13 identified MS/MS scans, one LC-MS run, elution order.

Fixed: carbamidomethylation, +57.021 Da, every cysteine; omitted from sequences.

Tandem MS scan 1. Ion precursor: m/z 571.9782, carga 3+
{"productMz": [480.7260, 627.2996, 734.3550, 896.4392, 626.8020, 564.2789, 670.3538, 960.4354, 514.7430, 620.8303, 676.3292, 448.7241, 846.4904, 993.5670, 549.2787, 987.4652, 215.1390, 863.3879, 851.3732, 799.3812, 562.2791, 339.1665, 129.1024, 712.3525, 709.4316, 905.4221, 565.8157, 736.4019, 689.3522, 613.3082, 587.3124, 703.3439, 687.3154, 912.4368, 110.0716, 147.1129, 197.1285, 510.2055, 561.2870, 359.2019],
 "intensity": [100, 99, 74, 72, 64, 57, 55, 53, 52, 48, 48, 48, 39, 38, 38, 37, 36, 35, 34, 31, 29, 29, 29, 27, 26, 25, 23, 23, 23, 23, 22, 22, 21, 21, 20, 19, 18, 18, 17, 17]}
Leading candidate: ELNVQHFHHQVVVK - fairly high
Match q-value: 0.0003; Residues the ladder does not order: E1-L2, N3-Q5, H9-V13
Fragment annotation:
  110.0716 H immonium
  129.1024 y1-H2O
  147.1129 y1
  215.1390 a2
  339.1665 b3-H2O
  565.8157 y9^2+
  626.8020 b10-H2O^2+
  627.2996 b10-NH3^2+
  676.3292 b11-H2O^2+
  703.3439 b6-H2O
  709.4316 y6
  736.4019 y12^2+
  846.4904 y7
  987.4652 b8-H2O
  993.5670 y8

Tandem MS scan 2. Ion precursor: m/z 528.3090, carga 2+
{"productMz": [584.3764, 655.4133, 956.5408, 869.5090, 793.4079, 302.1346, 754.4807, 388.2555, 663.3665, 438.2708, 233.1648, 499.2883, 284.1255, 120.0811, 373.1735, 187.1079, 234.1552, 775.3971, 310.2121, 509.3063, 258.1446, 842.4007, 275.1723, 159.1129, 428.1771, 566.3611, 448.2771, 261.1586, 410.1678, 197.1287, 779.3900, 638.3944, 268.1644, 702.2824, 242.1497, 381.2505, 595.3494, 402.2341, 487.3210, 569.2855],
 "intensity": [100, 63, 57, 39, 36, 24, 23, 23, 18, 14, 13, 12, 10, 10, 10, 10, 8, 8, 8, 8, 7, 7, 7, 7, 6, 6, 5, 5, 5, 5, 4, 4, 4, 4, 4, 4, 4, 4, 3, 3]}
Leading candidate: VSDVAPVLQK - high
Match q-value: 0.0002; Residues the ladder does not order: Q9-K10
Fragment annotation:
  159.1129 a2
  187.1079 b2
  197.1287 internal PV
  242.1497 internal LQ
  258.1446 y2-NH3
  268.1644 internal VAP
  275.1723 y2
  284.1255 b3-H2O
  302.1346 b3
  310.2121 internal PVL
  373.1735 internal SDVA
  381.2505 internal APVL
  388.2555 y3
  438.2708 internal PVLQ
  487.3210 y4
  584.3764 y5
  655.4133 y6
  754.4807 y7
  869.5090 y8
  956.5408 y9

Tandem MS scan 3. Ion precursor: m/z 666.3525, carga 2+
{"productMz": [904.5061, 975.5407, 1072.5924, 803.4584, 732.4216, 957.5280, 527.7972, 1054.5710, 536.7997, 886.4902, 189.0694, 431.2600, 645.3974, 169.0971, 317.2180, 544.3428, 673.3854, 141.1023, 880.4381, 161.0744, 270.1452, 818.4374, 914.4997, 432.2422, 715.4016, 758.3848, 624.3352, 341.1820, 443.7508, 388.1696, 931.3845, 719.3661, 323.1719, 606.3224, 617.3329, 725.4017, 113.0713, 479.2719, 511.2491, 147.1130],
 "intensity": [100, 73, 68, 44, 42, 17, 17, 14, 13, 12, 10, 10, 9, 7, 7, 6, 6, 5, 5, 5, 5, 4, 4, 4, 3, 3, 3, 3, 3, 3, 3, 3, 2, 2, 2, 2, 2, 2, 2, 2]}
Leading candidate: GMAPATASTLNGLK - high
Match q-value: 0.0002; Residues the ladder does not order: G1-M2, G12-L13
Fragment annotation:
  141.1023 internal AP-CO
  147.1130 y1
  161.0744 a2
  169.0971 internal AP
  189.0694 b2
  270.1452 internal PAT
  317.2180 y3
  341.1820 internal APAT
  431.2600 y4
  443.7508 y9-H2O^2+
  479.2719 y10-H2O^2+
  527.7972 y11-H2O^2+
  536.7997 y11^2+
  544.3428 y5
  645.3974 y6
  715.4016 y7-NH3
  732.4216 y7
  803.4584 y8
  886.4902 y9-H2O
  904.5061 y9
  957.5280 y10-H2O
  975.5407 y10
  1054.5710 y11-H2O
  1072.5924 y11

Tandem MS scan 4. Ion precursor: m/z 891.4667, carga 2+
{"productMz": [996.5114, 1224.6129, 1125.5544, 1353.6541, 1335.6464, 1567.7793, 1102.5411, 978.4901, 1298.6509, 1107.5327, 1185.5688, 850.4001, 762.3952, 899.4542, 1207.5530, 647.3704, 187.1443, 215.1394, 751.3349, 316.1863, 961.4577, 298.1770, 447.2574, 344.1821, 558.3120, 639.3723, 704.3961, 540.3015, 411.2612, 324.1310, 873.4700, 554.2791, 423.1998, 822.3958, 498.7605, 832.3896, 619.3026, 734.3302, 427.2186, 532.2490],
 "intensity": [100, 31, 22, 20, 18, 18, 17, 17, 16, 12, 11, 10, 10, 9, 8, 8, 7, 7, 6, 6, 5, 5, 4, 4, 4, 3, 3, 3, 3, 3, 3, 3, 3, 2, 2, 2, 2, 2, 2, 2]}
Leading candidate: TITLEVEPHDSISNVK - high
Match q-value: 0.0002; Residues the ladder does not order: T1-I2, S11-I12, S13-K16
Fragment annotation:
  187.1443 a2
  215.1394 b2
  298.1770 b3-H2O
  316.1863 b3
  344.1821 internal TLE
  411.2612 b4-H2O
  447.2574 y4
  498.7605 y9^2+
  540.3015 b5-H2O
  554.2791 y10-H2O^2+
  558.3120 b5
  639.3723 b6-H2O
  647.3704 y6
  762.3952 y7
  899.4542 y8
  978.4901 y9-H2O
  996.5114 y9
  1107.5327 y10-H2O
  1125.5544 y10
  1224.6129 y11
  1335.6464 y12-H2O
  1353.6541 y12
  1567.7793 y14

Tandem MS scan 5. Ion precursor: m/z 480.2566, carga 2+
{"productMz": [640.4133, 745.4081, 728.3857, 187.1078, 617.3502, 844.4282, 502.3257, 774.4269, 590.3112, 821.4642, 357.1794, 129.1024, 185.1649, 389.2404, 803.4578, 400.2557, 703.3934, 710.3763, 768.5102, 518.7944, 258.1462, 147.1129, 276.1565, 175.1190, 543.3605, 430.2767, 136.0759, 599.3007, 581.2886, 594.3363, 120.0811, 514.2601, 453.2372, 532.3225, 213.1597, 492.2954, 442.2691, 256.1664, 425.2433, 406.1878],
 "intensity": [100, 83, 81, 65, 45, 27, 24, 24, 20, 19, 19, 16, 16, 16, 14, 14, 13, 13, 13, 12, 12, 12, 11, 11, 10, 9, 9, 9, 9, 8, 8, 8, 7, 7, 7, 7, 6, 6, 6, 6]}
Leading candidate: DVQDLLEK - high
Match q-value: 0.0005; Residues the ladder does not order: D1-V2
Fragment annotation:
  129.1024 y1-H2O
  147.1129 y1
  187.1078 a2
  258.1462 y2-H2O
  276.1565 y2
  357.1794 internal QDL
  389.2404 y3
  502.3257 y4
  617.3502 y5
  728.3857 y6-NH3
  745.4081 y6

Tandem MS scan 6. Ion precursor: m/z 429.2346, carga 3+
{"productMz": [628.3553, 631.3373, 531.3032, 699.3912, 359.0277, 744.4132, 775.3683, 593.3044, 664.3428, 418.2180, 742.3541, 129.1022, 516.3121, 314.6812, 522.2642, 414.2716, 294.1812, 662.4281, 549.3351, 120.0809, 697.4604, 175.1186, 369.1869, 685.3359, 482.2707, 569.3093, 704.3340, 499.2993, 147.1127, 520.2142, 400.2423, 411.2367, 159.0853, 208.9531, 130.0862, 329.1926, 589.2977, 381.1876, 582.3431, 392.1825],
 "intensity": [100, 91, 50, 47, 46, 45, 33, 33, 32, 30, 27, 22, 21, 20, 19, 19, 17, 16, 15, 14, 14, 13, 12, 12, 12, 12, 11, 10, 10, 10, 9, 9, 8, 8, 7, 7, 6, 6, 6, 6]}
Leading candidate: SQAAEHLAAIFK - fairly high
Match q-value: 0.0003; Residues the ladder does not order: S1-E5, A8-I10
Fragment annotation:
  120.0809 F immonium
  129.1022 y1-H2O
  130.0862 y1-NH3
  147.1127 y1
  294.1812 y2
  369.1869 b7^2+
  400.2423 y7^2+
  549.3351 y5
  662.4281 y6
Likely also present: GVAPLWGR, charge 2, m/z 428.25; its peaks: y1 175.1186, y3 418.2180, y4 531.3032, y5 628.3553, y6 699.3912

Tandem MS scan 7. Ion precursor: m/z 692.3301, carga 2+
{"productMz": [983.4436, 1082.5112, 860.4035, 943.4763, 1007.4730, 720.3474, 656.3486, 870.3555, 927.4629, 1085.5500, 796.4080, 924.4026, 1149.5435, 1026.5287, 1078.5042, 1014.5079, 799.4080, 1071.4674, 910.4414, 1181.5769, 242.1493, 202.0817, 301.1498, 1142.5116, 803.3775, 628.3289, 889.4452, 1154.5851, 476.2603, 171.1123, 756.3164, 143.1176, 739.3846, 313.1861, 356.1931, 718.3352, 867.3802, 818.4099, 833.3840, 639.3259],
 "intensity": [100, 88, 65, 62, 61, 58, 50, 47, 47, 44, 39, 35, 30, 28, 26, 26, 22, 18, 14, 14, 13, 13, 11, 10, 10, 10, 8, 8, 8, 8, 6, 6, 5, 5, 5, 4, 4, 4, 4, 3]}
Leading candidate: AVAAFGM(ox)PM(ox)GPFR - high
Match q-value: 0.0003; Residues the ladder does not order: A1-V2, P8-M9, G10-R13
Fragment annotation:
  143.1176 a2
  171.1123 b2
  242.1493 b3
  313.1861 b4
  476.2603 y4
  656.3486 y6-CH4SO
  720.3474 y6
  860.4035 y8-CH4SO
  867.3802 y7
  924.4026 y8
  1007.4730 y9-CH4SO
  1071.4674 y9
  1078.5042 y10-CH4SO
  1142.5116 y10
  1149.5435 y11-CH4SO

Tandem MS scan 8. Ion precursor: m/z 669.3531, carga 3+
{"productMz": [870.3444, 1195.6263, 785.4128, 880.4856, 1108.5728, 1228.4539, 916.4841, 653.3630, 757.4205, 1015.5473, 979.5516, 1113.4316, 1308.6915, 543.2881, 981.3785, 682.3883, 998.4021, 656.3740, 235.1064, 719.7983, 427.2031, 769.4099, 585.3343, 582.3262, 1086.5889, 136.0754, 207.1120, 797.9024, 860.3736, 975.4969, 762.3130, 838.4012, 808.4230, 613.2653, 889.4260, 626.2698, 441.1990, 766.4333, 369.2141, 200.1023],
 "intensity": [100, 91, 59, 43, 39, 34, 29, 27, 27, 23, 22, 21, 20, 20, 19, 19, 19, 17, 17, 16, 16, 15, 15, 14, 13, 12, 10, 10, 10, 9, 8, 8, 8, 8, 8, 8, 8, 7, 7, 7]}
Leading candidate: AGAIVNGDISEVNLASYKGK - fairly high
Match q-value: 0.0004; Residues the ladder does not order: A1-A3, I4-V5, N6-I9, S10-E11, N13-L14, S16-K20
Fragment annotation:
  136.0754 Y immonium
  200.1023 b3
  582.3262 y5
  653.3630 y6
  797.9024 y15^2+
  880.4856 y8
  979.5516 y9
  1195.6263 y11
Likely also present: YAVFSPLDDQPCADHDR, charge 3, m/z 669.29; its peaks: b2 235.1064, y3 427.2031, y5 613.2653, y7 870.3444, y8 998.4021, y9 1113.4316, y10 1228.4539

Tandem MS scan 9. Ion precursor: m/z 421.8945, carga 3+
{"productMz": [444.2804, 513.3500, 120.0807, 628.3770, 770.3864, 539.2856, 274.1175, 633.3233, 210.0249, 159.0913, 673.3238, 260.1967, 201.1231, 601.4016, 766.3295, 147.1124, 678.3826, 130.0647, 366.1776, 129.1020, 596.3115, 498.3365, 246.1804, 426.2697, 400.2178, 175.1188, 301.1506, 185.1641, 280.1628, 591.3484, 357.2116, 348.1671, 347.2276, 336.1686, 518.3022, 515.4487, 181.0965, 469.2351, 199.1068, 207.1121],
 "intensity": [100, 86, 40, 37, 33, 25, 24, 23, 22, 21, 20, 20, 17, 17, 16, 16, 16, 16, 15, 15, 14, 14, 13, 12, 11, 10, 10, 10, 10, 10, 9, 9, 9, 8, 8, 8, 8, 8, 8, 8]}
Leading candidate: GKDVWSFPTVK - high
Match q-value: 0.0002; Residues the ladder does not order: G1-D3
Fragment annotation:
  120.0807 F immonium
  129.1020 y1-H2O
  147.1124 y1
  159.0913 W immonium
  246.1804 y2
  301.1506 b3
  347.2276 y3
  400.2178 b4
  426.2697 y4-H2O
  444.2804 y4
  591.3484 y5
  673.3238 b6
  678.3826 y6

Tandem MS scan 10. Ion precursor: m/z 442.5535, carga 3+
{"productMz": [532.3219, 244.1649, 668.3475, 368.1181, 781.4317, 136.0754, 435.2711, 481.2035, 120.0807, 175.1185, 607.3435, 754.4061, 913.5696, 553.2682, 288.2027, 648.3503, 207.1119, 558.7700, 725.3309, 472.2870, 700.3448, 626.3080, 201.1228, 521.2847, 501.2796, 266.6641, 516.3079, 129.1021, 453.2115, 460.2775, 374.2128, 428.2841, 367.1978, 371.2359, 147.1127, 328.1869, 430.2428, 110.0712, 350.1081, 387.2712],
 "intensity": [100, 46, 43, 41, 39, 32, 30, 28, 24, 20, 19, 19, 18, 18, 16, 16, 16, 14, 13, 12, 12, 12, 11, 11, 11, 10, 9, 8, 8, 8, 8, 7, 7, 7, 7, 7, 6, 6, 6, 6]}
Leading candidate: DDHLPTDPFLR - high
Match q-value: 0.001; Residues the ladder does not order: D1-H3, P5-D7
Fragment annotation:
  110.0712 H immonium
  120.0807 F immonium
  175.1185 y1
  266.6641 y4^2+
  288.2027 y2
  350.1081 b3-H2O
  368.1181 b3
  435.2711 y3
  453.2115 a4
  481.2035 b4
  532.3219 y4

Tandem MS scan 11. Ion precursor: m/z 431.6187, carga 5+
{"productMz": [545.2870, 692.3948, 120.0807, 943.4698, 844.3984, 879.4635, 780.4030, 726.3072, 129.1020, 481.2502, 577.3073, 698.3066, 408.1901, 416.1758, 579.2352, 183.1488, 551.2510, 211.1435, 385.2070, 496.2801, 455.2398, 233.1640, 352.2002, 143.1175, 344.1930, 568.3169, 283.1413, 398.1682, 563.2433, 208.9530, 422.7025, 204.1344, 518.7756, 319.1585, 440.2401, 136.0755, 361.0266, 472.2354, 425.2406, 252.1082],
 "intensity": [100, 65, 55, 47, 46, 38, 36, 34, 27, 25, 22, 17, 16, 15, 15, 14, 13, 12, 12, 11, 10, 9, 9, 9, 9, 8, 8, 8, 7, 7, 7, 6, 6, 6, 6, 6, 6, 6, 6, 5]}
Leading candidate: FGDKDYFKPLVDAIHNM(ox)K - fairly high
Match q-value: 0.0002; Residues the ladder does not order: F1-D5, F7-K8, P9-L10, D12-H15, N16-K18
Fragment annotation:
  120.0807 F immonium
  129.1020 y1-H2O
  136.0755 Y immonium
  344.1930 y3-CH4SO
  385.2070 y10^3+
  408.1901 y3
  416.1758 internal GDKD
  422.7025 y7^2+
  425.2406 internal PLVD
  440.2401 y8-CH4SO^2+
  472.2354 y8^2+
  481.2502 y4-CH4SO
  496.2801 internal PLVDA
  563.2433 b5
  577.3073 y10^2+
  726.3072 b6
  780.4030 y7-CH4SO
  844.3984 y7
  879.4635 y8-CH4SO
  943.4698 y8

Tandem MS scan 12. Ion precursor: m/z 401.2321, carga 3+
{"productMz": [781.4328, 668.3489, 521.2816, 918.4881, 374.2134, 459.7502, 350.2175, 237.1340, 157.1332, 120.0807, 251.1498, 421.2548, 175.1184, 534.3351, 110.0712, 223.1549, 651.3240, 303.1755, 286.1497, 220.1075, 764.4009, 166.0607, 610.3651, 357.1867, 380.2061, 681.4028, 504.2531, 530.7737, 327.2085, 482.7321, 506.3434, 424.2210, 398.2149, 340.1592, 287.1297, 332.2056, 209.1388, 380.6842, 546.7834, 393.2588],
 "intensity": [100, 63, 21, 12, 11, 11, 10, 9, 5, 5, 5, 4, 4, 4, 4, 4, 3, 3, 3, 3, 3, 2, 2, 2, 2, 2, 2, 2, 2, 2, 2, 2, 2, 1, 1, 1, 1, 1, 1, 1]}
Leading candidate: ALVHLFFAQR - high
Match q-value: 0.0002; Residues the ladder does not order: A1-V3
Fragment annotation:
  110.0712 H immonium
  120.0807 F immonium
  157.1332 a2
  175.1184 y1
  209.1388 internal VH-CO
  223.1549 internal HL-CO
  237.1340 internal VH
  251.1498 internal HL
  286.1497 y2-NH3
  303.1755 y2
  350.2175 internal LVH
  357.1867 y3-NH3
  374.2134 y3
  393.2588 a4
  398.2149 internal HLF
  421.2548 b4
  459.7502 y7^2+
  504.2531 y4-NH3
  506.3434 a5
  521.2816 y4
  534.3351 b5
  651.3240 y5-NH3
  668.3489 y5
  681.4028 b6
  764.4009 y6-NH3
  781.4328 y6
  918.4881 y7

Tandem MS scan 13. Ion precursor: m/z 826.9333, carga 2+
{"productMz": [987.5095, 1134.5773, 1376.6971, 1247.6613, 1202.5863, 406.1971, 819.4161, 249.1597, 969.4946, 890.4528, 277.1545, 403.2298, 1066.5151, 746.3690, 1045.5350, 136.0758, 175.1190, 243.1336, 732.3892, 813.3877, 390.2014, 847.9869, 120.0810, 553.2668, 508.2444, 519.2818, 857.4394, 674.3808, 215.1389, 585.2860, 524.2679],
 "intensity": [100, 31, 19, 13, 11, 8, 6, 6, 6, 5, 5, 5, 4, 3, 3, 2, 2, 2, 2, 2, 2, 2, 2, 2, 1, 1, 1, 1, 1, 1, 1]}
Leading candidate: YIELFPASTIDIDR - high
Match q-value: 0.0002; Residues the ladder does not order: Y1-I2, T9-D11, I12-D13
Fragment annotation:
  120.0810 F immonium
  136.0758 Y immonium
  175.1190 y1
  215.1389 internal TI
  243.1336 internal IE
  249.1597 a2
  277.1545 b2
  390.2014 internal ELF
  403.2298 y3
  406.1971 b3
  519.2818 b4
  585.2860 internal PASTID
  732.3892 y6
  819.4161 y7
  890.4528 y8
  969.4946 y9-H2O
  987.5095 y9
  1134.5773 y10
  1247.6613 y11
  1376.6971 y12

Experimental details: Material from Polytomella sp. SAG 198.80 was analysed. The sample: strain: SAG 198.80; material: cells; medium: HBP medium with butyrate (1 gC/L); time: exponential growth phase. Proteins were proteolysed with trypsin. The mass spectrometer used for acquisition was Q Exactive HF.